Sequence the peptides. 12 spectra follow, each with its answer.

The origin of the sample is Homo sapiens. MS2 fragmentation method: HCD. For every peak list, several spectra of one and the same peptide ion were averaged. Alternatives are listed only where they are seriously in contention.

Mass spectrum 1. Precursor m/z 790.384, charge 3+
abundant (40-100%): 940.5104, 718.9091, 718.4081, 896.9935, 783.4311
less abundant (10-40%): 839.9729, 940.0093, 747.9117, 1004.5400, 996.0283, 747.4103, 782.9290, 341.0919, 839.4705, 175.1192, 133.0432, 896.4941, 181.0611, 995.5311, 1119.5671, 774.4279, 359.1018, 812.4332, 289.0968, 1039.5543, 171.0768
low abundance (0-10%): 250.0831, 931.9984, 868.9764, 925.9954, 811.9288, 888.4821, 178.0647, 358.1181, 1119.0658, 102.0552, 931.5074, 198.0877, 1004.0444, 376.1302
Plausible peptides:
* [Acetyl]-C[Carbamidomethyl]C[Carbamidomethyl]QSNLEPLFAGYIETLRR (confidence 0.90)
Mods: acetylation on the N-terminus, carbamidomethylation on C1 and carbamidomethylation on C2 | Calculated monoisotopic mass: 2368.1304 Da | Species: Homo sapiens
Ions assigned:
  175.1192 y1
  718.4081 y12++
  782.9290 y13++
  839.4705 y14++
  896.4941 y15++
  940.0093 y16++
  1004.0444 y17++
  995.5311 y17-NH3++
  358.1181 internal C[Carbamidomethyl]QS-H2O
  376.1302 internal C[Carbamidomethyl]QS
  102.0552 E immonium
  133.0432 C(cam) immonium
  996.0283 y17-NH3++ isotope

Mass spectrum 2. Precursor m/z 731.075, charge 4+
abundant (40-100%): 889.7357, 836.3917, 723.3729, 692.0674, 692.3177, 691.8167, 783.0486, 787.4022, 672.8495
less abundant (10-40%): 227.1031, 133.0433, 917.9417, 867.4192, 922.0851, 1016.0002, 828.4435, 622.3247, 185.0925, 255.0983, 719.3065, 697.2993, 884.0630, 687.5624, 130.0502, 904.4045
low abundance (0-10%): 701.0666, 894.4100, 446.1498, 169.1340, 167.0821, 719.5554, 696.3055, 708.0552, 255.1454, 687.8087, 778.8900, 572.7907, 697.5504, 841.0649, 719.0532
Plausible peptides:
* [Acetyl]-DPC[Carbamidomethyl]C[Carbamidomethyl]C[Carbamidomethyl]RPVTC[Carbamidomethyl]QTTVC[Carbamidomethyl]RPVTC[Carbamidomethyl]VPR (confidence 0.99)
Mods: acetylation on the N-terminus, carbamidomethylation on C3, carbamidomethylation on C4, carbamidomethylation on C5, carbamidomethylation on C10, carbamidomethylation on C15 and carbamidomethylation on C20 | Calculated monoisotopic mass: 2920.2693 Da
Ions assigned:
  828.4435 y7
  572.7907 y9++
  622.3247 y10++
  672.8495 y11++
  723.3729 y12++
  787.4022 y13++
  867.4192 y14++
  917.9417 y15++
  1016.0002 y17++
  783.0486 y19+++
  836.3917 y20+++
  889.7357 y21+++
  922.0851 y22+++
  691.8167 y22++++
  255.0983 b2
  446.1498 b6++
  255.1454 y2-NH3
  778.8900 y13-NH3++
  130.0502 a1
  227.1031 a2
  133.0433 C(cam) immonium
  692.0674 y22++++ isotope
  692.3177 y22++++ 2nd isotope

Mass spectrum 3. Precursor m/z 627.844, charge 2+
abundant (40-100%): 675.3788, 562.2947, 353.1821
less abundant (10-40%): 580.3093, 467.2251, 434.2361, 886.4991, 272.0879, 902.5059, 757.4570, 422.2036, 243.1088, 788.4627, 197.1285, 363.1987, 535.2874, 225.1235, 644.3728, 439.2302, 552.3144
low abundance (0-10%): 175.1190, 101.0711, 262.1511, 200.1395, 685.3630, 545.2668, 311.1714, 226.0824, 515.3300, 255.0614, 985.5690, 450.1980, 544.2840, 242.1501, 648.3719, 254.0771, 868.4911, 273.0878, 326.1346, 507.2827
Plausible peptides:
* Q[Gln->pyro-Glu]LQNIIQATSR (confidence 0.99)
Mods: cyclisation to pyroglutamate on Q1 | Calculated monoisotopic mass: 1253.6728 Da | Species: Homo sapiens
Ions assigned:
  175.1190 y1
  262.1511 y2
  363.1987 y3
  434.2361 y4
  562.2947 y5
  675.3788 y6
  788.4627 y7
  902.5059 y8
  225.1235 b2
  353.1821 b3
  467.2251 b4
  580.3093 b5
  544.2840 y5-H2O
  545.2668 y5-NH3
  450.1980 b4-NH3
  197.1285 a2
  439.2302 a4
  552.3144 a5
  242.1501 internal LQ
  243.1088 internal QN
  101.0711 Q immonium

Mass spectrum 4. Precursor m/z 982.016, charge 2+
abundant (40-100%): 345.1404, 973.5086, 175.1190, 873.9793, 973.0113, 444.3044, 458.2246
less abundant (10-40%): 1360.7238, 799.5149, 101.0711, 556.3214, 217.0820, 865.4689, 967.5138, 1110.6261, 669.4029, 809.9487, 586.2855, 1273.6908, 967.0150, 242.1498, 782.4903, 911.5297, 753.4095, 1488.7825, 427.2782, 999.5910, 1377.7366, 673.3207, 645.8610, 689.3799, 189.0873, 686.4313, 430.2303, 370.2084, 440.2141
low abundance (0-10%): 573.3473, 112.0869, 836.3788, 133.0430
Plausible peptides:
* SEQLQSYQAEIIELRR (confidence 0.99)
Mods: none | Calculated monoisotopic mass: 1962.0171 Da
Ions assigned:
  175.1190 y1
  444.3044 y3
  573.3473 y4
  686.4313 y5
  799.5149 y6
  999.5910 y8
  645.8610 y10++
  1377.7366 y11
  689.3799 y11++
  753.4095 y12++
  809.9487 y13++
  873.9793 y14++
  217.0820 b2
  345.1404 b3
  458.2246 b4
  586.2855 b5
  673.3207 b6
  836.3788 b7
  427.2782 y3-NH3
  556.3214 y4-NH3
  669.4029 y5-NH3
  782.4903 y6-NH3
  911.5297 y7-NH3
  1110.6261 y9-NH3
  1273.6908 y10-NH3
  1360.7238 y11-NH3
  1488.7825 y12-NH3
  865.4689 y14-NH3++
  440.2141 b4-H2O
  189.0873 a2
  430.2303 a4
  973.0113 precursor-H2O++
  973.5086 precursor-NH3++
  242.1498 internal QL
  370.2084 internal QLQ
  101.0711 Q immonium
  112.0869 R-NH3 immonium

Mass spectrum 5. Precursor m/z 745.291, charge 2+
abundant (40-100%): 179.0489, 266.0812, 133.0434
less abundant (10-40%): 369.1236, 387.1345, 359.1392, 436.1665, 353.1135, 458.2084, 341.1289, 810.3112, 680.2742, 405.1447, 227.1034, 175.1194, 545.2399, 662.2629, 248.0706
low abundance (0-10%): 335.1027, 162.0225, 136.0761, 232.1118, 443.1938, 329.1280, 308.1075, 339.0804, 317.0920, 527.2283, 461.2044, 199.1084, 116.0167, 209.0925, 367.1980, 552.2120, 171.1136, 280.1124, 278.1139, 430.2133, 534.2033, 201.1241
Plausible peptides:
* [Acetyl]-TTC[Carbamidomethyl]FQPTC[Carbamidomethyl]VSSC[Carbamidomethyl] (confidence 0.99)
Mods: acetylation on the N-terminus, carbamidomethylation on C3, carbamidomethylation on C8 and carbamidomethylation on C12 | Calculated monoisotopic mass: 1488.5683 Da
Ions assigned:
  179.0489 y1
  266.0812 y2
  353.1135 y3
  810.3112 y7
  405.1447 b3
  552.2120 b4
  680.2742 b5
  248.0706 y2-H2O
  335.1027 y3-H2O
  227.1034 b2-H2O
  387.1345 b3-H2O
  534.2033 b4-H2O
  662.2629 b5-H2O
  171.1136 internal PT-CO
  199.1084 internal PT
  280.1124 internal C[Carbamidomethyl]F-CO
  308.1075 internal C[Carbamidomethyl]F
  341.1289 internal PTC[Carbamidomethyl]-H2O
  359.1392 internal PTC[Carbamidomethyl]
  436.1665 internal C[Carbamidomethyl]FQ
  458.2084 internal PTC[Carbamidomethyl]V
  545.2399 internal PTC[Carbamidomethyl]VS
  133.0434 C(cam) immonium

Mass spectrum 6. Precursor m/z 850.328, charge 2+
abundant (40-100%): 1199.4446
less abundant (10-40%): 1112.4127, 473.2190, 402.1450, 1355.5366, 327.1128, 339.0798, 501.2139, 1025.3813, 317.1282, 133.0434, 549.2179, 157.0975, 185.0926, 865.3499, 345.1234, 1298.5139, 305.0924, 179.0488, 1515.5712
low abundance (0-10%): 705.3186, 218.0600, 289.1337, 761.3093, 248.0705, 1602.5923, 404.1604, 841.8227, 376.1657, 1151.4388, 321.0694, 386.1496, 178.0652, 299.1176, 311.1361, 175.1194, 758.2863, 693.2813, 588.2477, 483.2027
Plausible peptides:
* PSC[Carbamidomethyl]GVSSC[Carbamidomethyl]C[Carbamidomethyl]RPLC[Carbamidomethyl]C[Carbamidomethyl] (confidence 0.99)
Mods: carbamidomethylation on C3, carbamidomethylation on C8, carbamidomethylation on C9, carbamidomethylation on C13 and carbamidomethylation on C14 | Calculated monoisotopic mass: 1698.6405 Da | Species: Homo sapiens
Ions assigned:
  179.0488 y1
  339.0798 y2
  549.2179 y4
  705.3186 y5
  865.3499 y6
  1025.3813 y7
  1112.4127 y8
  1199.4446 y9
  1298.5139 y10
  1355.5366 y11
  1515.5712 y12
  758.2863 y12++
  1602.5923 y13
  185.0926 b2
  345.1234 b3
  402.1450 b4
  501.2139 b5
  588.2477 b6
  1151.4388 b10
  761.3093 b13++
  321.0694 y2-H2O
  327.1128 b3-H2O
  483.2027 b5-H2O
  157.0975 a2
  317.1282 a3
  473.2190 a5
  841.8227 precursor-NH3++
  218.0600 internal C[Carbamidomethyl]G
  248.0705 internal SC[Carbamidomethyl]
  305.0924 internal SC[Carbamidomethyl]G
  404.1604 internal SC[Carbamidomethyl]GV
  133.0434 C(cam) immonium

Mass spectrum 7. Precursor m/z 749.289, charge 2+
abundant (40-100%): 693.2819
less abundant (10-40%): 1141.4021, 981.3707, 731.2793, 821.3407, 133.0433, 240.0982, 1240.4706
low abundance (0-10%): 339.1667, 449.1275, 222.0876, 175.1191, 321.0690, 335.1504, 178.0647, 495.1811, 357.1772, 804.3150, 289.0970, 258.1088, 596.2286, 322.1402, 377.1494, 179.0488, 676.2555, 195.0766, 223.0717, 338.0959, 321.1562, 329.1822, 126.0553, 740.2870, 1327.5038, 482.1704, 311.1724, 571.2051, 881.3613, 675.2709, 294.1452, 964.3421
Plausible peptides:
* [Acetyl]-QSVC[Carbamidomethyl]C[Carbamidomethyl]QPTC[Carbamidomethyl]C[Carbamidomethyl]R (confidence 0.99)
Mods: acetylation on the N-terminus, carbamidomethylation on C4, carbamidomethylation on C5, carbamidomethylation on C9 and carbamidomethylation on C10 | Calculated monoisotopic mass: 1496.5629 Da
Ions assigned:
  175.1191 y1
  335.1504 y2
  495.1811 y3
  596.2286 y4
  693.2819 y5
  821.3407 y6
  981.3707 y7
  1141.4021 y8
  571.2051 y8++
  1240.4706 y9
  1327.5038 y10
  258.1088 b2
  357.1772 b3
  675.2709 y5-H2O
  676.2555 y5-NH3
  804.3150 y6-NH3
  964.3421 y7-NH3
  240.0982 b2-H2O
  339.1667 b3-H2O
  329.1822 a3
  740.2870 precursor-H2O++
  289.0970 internal C[Carbamidomethyl]Q
  321.0690 internal C[Carbamidomethyl]C[Carbamidomethyl]
  449.1275 internal C[Carbamidomethyl]C[Carbamidomethyl]Q
  133.0433 C(cam) immonium

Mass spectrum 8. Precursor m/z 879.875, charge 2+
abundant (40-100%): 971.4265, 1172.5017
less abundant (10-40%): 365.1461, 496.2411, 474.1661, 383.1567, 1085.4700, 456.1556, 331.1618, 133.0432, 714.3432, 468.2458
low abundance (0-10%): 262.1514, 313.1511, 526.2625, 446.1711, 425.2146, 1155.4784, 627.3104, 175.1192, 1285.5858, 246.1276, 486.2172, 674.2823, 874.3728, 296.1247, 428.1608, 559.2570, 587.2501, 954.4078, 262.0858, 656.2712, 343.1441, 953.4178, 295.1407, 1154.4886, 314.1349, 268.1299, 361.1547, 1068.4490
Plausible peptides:
* Q[Gln->pyro-Glu]TTC[Carbamidomethyl]ISNPC[Carbamidomethyl]STTYSR (confidence 0.99)
Mods: cyclisation to pyroglutamate on Q1, carbamidomethylation on C4 and carbamidomethylation on C9 | Calculated monoisotopic mass: 1757.7349 Da | Species: Homo sapiens
Ions assigned:
  175.1192 y1
  262.1514 y2
  425.2146 y3
  526.2625 y4
  627.3104 y5
  714.3432 y6
  874.3728 y7
  971.4265 y8
  486.2172 y8++
  1085.4700 y9
  1172.5017 y10
  1285.5858 y11
  314.1349 b3
  474.1661 b4
  587.2501 b5
  674.2823 b6
  953.4178 y8-H2O
  954.4078 y8-NH3
  1068.4490 y9-NH3
  1154.4886 y10-H2O
  1155.4784 y10-NH3
  296.1247 b3-H2O
  456.1556 b4-H2O
  656.2712 b6-H2O
  446.1711 a4
  559.2570 a5
  262.0858 internal TC[Carbamidomethyl]
  343.1441 internal C[Carbamidomethyl]IS-H2O
  361.1547 internal C[Carbamidomethyl]IS
  133.0432 C(cam) immonium

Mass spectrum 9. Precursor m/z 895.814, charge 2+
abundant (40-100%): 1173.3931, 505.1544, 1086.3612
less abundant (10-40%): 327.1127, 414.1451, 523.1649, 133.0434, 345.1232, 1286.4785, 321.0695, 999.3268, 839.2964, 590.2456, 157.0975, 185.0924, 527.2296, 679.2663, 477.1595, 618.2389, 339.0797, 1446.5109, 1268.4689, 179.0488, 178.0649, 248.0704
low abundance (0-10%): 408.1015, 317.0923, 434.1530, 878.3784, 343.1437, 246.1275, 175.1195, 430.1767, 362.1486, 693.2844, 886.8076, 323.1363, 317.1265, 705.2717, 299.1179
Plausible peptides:
* PSC[Carbamidomethyl]C[Carbamidomethyl]ISSC[Carbamidomethyl]C[Carbamidomethyl]RPSC[Carbamidomethyl]C[Carbamidomethyl] (confidence 0.99)
Mods: carbamidomethylation on C3, carbamidomethylation on C4, carbamidomethylation on C8, carbamidomethylation on C9, carbamidomethylation on C13 and carbamidomethylation on C14 | Calculated monoisotopic mass: 1789.6133 Da
Ions assigned:
  179.0488 y1
  339.0797 y2
  523.1649 y4
  679.2663 y5
  839.2964 y6
  999.3268 y7
  1086.3612 y8
  1173.3931 y9
  1286.4785 y10
  1446.5109 y11
  185.0924 b2
  345.1232 b3
  505.1544 b4
  618.2389 b5
  705.2717 b6
  1268.4689 b10
  321.0695 y2-H2O
  408.1015 y3-H2O
  327.1127 b3-H2O
  157.0975 a2
  317.1265 a3
  477.1595 a4
  590.2456 a5
  886.8076 precursor-H2O++
  248.0704 internal SC[Carbamidomethyl]
  434.1530 internal C[Carbamidomethyl]C[Carbamidomethyl]I
  133.0434 C(cam) immonium

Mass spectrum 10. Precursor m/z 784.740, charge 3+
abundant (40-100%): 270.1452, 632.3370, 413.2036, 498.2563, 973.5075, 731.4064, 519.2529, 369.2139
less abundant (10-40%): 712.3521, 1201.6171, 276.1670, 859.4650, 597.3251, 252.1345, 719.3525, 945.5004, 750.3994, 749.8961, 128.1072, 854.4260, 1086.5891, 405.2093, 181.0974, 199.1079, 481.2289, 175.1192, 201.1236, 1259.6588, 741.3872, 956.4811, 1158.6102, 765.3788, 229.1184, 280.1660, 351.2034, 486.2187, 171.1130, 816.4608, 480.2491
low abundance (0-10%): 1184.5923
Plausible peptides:
* [Acetyl]-LNVEVDAAPTVDLNQVLNETR (confidence 0.99)
Mods: acetylation on the N-terminus | Calculated monoisotopic mass: 2351.1969 Da | Species: Homo sapiens
Ions assigned:
  175.1192 y1
  276.1670 y2
  405.2093 y3
  519.2529 y4
  632.3370 y5
  731.4064 y6
  859.4650 y7
  973.5075 y8
  1086.5891 y9
  1201.6171 y10
  749.8961 y13++
  270.1452 b2
  369.2139 b3
  498.2563 b4
  597.3251 b5
  712.3521 b6
  854.4260 b8
  956.4811 y8-NH3
  1184.5923 y10-NH3
  741.3872 y13-NH3++
  252.1345 b2-H2O
  351.2034 b3-H2O
  480.2491 b4-H2O
  481.2289 b4-NH3
  765.3788 b7-H2O
  128.1072 a1
  171.1130 internal PT-CO
  181.0974 internal PT-H2O
  199.1079 internal PT
  201.1236 internal TV
  229.1184 internal VE
  413.2036 internal PTVD
  750.3994 y13++ isotope

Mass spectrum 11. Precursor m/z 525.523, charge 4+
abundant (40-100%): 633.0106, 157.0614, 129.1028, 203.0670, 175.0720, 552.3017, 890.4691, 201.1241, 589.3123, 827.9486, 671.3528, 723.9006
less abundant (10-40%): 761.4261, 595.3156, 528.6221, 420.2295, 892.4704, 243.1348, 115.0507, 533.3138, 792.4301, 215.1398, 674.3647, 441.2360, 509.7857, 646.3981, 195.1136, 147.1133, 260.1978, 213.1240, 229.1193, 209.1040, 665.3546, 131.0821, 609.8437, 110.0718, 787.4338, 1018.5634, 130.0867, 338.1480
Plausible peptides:
* SDLEAHVESLKEDLLC[Carbamidomethyl]LK (confidence 0.99)
Mods: carbamidomethylation on C16 | Calculated monoisotopic mass: 2098.0616 Da | Species: Homo sapiens
Ions assigned:
  147.1133 y1
  260.1978 y2
  420.2295 y3
  533.3138 y4
  646.3981 y5
  761.4261 y6
  890.4691 y7
  1018.5634 y8
  509.7857 y8++
  609.8437 y10++
  674.3647 y11++
  723.9006 y12++
  792.4301 y13++
  528.6221 y13+++
  827.9486 y14++
  552.3017 y14+++
  892.4704 y15++
  595.3156 y15+++
  633.0106 y16+++
  671.3528 y17+++
  203.0670 b2
  129.1028 y1-H2O
  130.0867 y1-NH3
  665.3546 y11-H2O++
  175.0720 a2
  201.1241 internal SL
  209.1040 internal AH
  215.1398 internal LE-CO
  229.1193 internal DL
  243.1348 internal LE
  338.1480 internal EAH
  110.0718 H immonium

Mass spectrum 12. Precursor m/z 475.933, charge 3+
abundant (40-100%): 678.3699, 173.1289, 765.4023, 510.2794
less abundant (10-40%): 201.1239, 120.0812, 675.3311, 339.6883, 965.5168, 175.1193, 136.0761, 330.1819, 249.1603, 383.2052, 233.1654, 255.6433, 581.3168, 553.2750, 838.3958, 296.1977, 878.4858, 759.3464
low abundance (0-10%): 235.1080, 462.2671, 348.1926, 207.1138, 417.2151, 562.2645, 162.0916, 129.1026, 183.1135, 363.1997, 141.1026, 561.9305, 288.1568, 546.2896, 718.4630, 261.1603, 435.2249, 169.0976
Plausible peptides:
* ISIFSLSPAPHTR (confidence 0.99)
Mods: none | Calculated monoisotopic mass: 1424.7776 Da | Species: Homo sapiens
Ions assigned:
  175.1193 y1
  207.1138 y3++
  510.2794 y4
  255.6433 y4++
  581.3168 y5
  678.3699 y6
  339.6883 y6++
  765.4023 y7
  383.2052 y7++
  878.4858 y8
  965.5168 y9
  201.1239 b2
  183.1135 b2-H2O
  296.1977 b3-H2O
  173.1289 a2
  141.1026 internal PA-CO
  169.0976 internal PA
  233.1654 internal IF-CO
  235.1080 internal FS
  261.1603 internal IF
  288.1568 internal SLS
  330.1819 internal SIF-H2O
  348.1926 internal SIF
  435.2249 internal SIFS
  120.0812 F immonium